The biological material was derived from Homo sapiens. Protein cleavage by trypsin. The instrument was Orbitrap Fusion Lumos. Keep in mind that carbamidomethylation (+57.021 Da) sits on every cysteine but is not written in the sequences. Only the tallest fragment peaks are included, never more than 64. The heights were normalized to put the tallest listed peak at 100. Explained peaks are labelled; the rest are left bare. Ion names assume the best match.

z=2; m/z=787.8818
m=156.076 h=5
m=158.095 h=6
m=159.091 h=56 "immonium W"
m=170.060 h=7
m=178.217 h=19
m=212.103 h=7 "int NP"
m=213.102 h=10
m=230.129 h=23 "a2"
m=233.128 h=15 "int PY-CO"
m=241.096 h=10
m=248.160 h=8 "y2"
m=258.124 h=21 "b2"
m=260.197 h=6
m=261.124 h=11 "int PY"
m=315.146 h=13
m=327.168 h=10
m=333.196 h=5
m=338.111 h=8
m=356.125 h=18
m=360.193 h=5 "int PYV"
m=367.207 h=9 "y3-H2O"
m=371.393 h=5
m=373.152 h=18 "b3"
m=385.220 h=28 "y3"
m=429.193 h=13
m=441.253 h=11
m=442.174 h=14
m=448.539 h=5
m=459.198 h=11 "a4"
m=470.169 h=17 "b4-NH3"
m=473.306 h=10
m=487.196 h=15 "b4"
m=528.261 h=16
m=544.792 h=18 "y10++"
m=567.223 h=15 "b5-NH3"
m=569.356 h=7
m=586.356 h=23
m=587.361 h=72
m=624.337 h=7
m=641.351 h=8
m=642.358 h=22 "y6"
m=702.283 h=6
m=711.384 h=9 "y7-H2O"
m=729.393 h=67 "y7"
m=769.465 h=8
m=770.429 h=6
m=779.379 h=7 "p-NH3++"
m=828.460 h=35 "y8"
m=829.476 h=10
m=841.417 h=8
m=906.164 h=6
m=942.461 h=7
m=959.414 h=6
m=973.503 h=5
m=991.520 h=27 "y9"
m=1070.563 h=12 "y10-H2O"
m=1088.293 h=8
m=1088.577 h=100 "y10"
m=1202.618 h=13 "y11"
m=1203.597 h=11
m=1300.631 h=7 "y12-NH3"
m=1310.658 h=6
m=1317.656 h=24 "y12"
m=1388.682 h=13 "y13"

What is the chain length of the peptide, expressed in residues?
14 residues long.

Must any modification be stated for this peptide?
No.

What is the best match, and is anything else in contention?
WADNPYVSGTVHTK
Confidence: 0.99